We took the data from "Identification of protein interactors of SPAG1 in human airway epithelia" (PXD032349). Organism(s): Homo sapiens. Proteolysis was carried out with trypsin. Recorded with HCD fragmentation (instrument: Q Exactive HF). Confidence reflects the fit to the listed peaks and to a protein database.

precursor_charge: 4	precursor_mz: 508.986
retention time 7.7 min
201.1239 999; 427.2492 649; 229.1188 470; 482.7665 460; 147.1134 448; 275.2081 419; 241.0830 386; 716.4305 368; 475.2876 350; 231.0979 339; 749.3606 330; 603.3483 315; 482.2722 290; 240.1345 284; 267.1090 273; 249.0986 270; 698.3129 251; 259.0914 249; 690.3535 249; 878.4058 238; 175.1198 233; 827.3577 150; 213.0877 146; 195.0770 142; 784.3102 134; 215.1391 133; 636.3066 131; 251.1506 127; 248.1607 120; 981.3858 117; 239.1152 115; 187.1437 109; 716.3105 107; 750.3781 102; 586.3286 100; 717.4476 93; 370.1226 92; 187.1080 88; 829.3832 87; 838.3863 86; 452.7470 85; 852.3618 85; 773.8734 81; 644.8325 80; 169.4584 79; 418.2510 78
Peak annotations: 147.1134 y1 +K, 275.2081 y2 +K, 475.2876 y4 +AE, 603.3483 y5 +Q, 716.4305 y6 +L, 427.2492 y7(2+) +H, 644.8325 y10(2+) +RC(+47.98)Q, 773.8734 y12(2+) +EE, 838.3863 y13(2+) +E, 229.1188 b2 +VE, 586.3286 y5-17, 482.2722 y8-18(2+), 482.7665 y8-17(2+), 636.3066 y10-17(2+), 829.3832 y13-18(2+), 201.1239 a2, 231.0979 internal EE-28, 241.0830 internal EE-18, 251.1506 internal HL, 259.0914 internal EE
Sequence: VEEEEERC(+47.98)QHLQAEKK, probable
Mods: trioxidation on C8
Formula: C81H133N25O34S
Matched intensity: 61%
Bonds covered: 10 of 15
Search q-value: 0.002
Observed mass: 2031.915 Da